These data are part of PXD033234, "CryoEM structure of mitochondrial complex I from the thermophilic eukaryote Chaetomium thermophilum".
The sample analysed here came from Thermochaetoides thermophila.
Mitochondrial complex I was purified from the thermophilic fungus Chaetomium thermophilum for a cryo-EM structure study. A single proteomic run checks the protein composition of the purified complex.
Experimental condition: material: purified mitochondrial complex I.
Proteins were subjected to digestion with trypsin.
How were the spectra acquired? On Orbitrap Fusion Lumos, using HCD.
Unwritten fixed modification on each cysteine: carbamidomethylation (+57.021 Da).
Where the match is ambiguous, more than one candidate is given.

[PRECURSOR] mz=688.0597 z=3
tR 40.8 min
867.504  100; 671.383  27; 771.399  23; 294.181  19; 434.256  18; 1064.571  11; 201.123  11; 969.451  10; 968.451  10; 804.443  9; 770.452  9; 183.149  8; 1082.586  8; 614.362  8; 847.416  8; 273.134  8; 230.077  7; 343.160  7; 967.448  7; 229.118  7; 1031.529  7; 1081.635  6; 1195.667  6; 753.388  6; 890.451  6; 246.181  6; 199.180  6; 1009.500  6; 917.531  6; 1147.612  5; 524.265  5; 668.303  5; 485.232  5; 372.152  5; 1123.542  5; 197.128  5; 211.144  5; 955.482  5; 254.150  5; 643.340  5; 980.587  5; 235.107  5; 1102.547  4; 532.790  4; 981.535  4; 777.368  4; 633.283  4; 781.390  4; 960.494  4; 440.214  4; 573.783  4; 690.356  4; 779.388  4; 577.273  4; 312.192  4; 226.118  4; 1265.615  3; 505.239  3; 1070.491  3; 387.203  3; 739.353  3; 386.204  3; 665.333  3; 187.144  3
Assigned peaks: {"614.362": "y(6)+", "671.383": "y(7)+ +G", "770.452": "y(8)+ +V", "867.504": "y(9)+ +P", "434.256": "y(9)++", "980.587": "y(10)+ +I", "1081.635": "y(11)+ +T", "643.340": "b(7)+", "771.399": "b(9)+ +GA", "386.204": "b(9)++", "981.535": "b(11)+ +PI", "1082.586": "b(12)+ +T", "1195.667": "b(13)+ +I", "753.388": "b(9)-H2O+", "1064.571": "b(12)-H2O+", "532.790": "b(12)-H2O++", "183.149": "internal-PI-CO", "197.128": "internal-PV", "211.144": "internal-PI", "226.118": "internal-GAP", "254.150": "internal-PVG", "294.181": "internal-PIT-H2O", "312.192": "internal-PIT"}
ID: GAKAVDTGAPITIPVGPATLGR
Match confidence: 0.90
Molecular formula: C91H156N26O28 | Calculated mass: 2061.1582 Da | Explained intensity: 57% | Bond coverage: 8 of 21